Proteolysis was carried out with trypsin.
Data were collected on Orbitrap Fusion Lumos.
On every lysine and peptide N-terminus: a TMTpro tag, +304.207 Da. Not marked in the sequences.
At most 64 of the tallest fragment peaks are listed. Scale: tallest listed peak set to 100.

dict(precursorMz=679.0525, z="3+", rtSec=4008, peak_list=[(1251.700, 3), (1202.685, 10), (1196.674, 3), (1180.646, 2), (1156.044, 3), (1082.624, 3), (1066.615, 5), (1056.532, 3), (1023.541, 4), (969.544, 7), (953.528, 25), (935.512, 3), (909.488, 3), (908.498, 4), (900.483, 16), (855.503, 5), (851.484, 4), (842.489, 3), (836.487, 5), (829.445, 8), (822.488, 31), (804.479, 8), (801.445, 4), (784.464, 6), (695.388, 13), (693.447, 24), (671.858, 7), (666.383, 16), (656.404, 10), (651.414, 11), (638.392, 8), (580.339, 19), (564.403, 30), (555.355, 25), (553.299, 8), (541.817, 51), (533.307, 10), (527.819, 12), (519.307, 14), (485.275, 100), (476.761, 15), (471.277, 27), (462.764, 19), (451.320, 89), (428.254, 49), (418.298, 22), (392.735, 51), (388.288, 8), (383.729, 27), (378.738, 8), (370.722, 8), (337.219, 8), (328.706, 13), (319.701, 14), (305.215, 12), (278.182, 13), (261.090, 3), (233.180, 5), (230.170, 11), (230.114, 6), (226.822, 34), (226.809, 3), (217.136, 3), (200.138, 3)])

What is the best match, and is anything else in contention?
LHTQANLMEEIK
Probability correct: 0.99

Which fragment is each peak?
485.28 [b6^2], 451.32 [y1], 541.82 [b7^2], 392.74 [b4^2], 428.25 [b5^2], 822.49 [y4], 564.40 [y2], 383.73 [b4-H2O^2], 555.36 [b2], 953.53 [y5], 693.45 [y3], 418.30 [b1], 476.76 [b6-NH3^2], 319.70 [b3-H2O^2], 278.18 [b2^2], 328.71 [b3^2], 305.22 [cleaved tag], 533.31 [b7-NH3^2], 656.40 [b3], 804.48 [y4-H2O], 638.39 [b3-H2O], 969.54 [b6], 671.86 [b9^2], 784.46 [b4], 230.11 [internal TQ], 855.50 [b5], 1066.62 [y6], 1082.62 [b7], 935.51 [y5-H2O], 1251.70 [y8], 261.09 [internal ME], 1180.65 [y7]

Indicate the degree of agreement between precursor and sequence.
The expected m/z is 679.0549, making the error -3.5 ppm.

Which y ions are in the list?
y1, y2, y3, y4, y5, y6, y7 and y8.

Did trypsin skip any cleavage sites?
Missed sites: 0.

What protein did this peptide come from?
Signal recognition particle receptor FtsY (ftsY, Q6MNR5), residues 295 to 306.